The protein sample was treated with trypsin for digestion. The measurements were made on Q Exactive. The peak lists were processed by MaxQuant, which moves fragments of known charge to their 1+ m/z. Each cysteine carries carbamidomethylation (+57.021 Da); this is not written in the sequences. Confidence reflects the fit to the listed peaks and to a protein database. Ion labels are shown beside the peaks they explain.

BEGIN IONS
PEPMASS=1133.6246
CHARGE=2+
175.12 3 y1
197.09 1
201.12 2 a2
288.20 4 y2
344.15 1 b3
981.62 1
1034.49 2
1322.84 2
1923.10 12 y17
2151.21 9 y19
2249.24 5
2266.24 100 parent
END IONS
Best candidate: DLDVNATSEAIRPLILQEIR, probability 90%
Calculated mass: 2265.2329 Da | Bond coverage: 4 of 19 | Neutral mass: 2265.235 Da | Stretches of unproven order: L2-D3, V4-E18